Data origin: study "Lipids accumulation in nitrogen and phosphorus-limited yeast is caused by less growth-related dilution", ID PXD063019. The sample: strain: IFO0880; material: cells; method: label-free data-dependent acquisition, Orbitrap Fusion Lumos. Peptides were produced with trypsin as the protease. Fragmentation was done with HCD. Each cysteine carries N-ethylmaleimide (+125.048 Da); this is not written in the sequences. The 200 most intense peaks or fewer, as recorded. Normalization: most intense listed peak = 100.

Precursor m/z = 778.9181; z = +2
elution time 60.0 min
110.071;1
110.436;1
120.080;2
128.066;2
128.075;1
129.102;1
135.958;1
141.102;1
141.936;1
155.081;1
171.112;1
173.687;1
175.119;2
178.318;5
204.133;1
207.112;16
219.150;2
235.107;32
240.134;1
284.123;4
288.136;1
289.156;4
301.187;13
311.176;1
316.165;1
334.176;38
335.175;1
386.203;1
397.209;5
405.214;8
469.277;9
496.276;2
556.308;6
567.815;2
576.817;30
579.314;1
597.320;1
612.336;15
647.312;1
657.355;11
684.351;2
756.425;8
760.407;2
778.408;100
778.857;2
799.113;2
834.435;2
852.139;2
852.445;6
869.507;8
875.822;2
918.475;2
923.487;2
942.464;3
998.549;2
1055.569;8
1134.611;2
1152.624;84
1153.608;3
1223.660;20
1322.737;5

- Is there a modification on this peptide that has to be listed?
  None to report.

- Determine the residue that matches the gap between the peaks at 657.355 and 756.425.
  A gap of 99.070 fits valine (V), residue mass 99.068.

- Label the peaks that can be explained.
  1152.624 y12
334.176 b3
235.107 b2
576.817 y12++
1223.660 y13
207.112 a2
612.336 y13++
301.187 y3
657.355 y7
469.277 y5
869.507 y9
756.425 y8
1055.569 y11
405.214 b4
556.308 y6
397.209 int. PGEL
1322.737 y14
284.123 int. PGE
120.080 immonium F
496.276 int. PGELV
1134.611 y12-H2O
998.549 y10
567.815 y12-H2O++
316.165 b3-H2O
171.112 int. VA
597.320 int. PGELVT
155.081 int. PG
204.133 y2
129.102 y1-H2O

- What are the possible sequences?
  SFVAPGELVTSPAPGK
Estimated confidence: very strong

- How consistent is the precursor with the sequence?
  The computed m/z is 778.9196; the error is therefore -1.9 ppm.